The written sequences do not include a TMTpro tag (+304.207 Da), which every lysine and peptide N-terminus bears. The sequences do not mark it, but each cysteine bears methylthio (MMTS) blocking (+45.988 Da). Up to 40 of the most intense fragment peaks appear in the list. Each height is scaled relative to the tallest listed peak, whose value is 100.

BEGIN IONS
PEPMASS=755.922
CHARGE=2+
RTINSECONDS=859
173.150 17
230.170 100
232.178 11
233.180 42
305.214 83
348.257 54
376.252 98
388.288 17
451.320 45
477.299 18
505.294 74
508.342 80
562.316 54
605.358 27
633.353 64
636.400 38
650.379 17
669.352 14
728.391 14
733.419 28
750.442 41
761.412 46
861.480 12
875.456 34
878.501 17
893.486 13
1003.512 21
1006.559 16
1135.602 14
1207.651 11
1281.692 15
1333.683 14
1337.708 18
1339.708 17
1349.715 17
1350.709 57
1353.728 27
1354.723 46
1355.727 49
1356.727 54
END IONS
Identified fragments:
ion	m/z
y1+	451.320
y2+	508.342
y3+	636.400
y4+	750.442
y5+	878.501
y7+	1006.559
y8+	1135.602
b1+	376.252
b2+	505.294
b3+	562.316
b4+	633.353
b5+	761.412
b6+	875.456
b7+	1003.512
y4-NH3+	733.419
y5-NH3+	861.480
a1+	348.257
a2+	477.299
a4+	605.358
cleaved tag	305.214
Top hit: AEGAQNQGK [99%]
Modified residues: only the fixed ones | Share of listed intensity explained: 60% | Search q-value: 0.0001 | From protein: Ribosome-binding protein 1 (RRBP1, Q9P2E9) | Organism: Homo sapiens | Order taken from the database: none

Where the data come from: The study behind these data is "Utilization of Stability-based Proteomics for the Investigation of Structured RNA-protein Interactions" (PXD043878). Organism of origin: Homo sapiens. Experimental condition: strain: LNCaP; material: nuclear lysate. Protein cleavage by trypsin. Acquisition details: instrument Orbitrap Exploris 480, fragmentation HCD.